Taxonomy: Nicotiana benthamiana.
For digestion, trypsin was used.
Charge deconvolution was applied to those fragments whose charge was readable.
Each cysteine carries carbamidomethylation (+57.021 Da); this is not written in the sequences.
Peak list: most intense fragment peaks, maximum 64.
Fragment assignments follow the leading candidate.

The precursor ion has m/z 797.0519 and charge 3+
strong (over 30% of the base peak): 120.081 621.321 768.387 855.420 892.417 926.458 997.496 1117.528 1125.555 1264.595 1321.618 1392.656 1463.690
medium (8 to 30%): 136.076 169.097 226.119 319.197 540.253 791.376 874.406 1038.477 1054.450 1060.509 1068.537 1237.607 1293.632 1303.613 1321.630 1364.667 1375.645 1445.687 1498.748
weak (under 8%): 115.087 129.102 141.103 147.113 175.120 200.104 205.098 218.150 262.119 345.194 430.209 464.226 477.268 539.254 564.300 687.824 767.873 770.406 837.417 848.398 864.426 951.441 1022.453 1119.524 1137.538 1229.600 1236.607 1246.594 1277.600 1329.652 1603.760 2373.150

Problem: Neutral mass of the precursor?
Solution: In daltons, 2388.134, from (m/z − 1.00728) × 3.

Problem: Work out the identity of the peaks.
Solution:
| m/z | ion |
|---|---|
| 120.081 | immonium F |
| 129.102 | y1-H2O |
| 136.076 | immonium Y |
| 141.103 | int(PA-CO) |
| 147.113 | y1 |
| 169.097 | int(PA) |
| 200.104 | int(GAA) |
| 205.098 | int(GF) |
| 218.150 | y2 |
| 226.119 | int(PAG) |
| 262.119 | int(GFG) |
| 319.197 | y3 |
| 430.209 | int(PAGFG) |
| 464.226 | b4 |
| 477.268 | y5 |
| 564.300 | y6 |
| 621.321 | y7 |
| 687.824 | b14-H2O^2 |
| 767.873 | b16^2 |
| 768.387 | y8 |
| 791.376 | b7 |
| 837.417 | y9-H2O |
| 855.420 | y9 |
| 864.426 | a8 |
| 874.406 | b8-H2O |
| 892.417 | b8 |
| 926.458 | y10 |
| 997.496 | y11 |
| 1060.509 | b10 |
| 1068.537 | y12 |
| 1117.528 | b11 |
| 1125.555 | y13 |
| 1236.607 | a12 |
| 1246.594 | b12-H2O |
| 1264.595 | b12 |
| 1303.613 | b13-H2O |
| 1321.618 | b13 |
| 1329.652 | y15 |
| 1364.667 | a14 |
| 1392.656 | b14 |
| 1445.687 | b15-H2O |
| 1463.690 | b15 |
| 1603.760 | b17-H2O |

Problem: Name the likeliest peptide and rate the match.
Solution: {"YGSRPETTPAGFGAAASFGSSATAK": "confident, 99%"}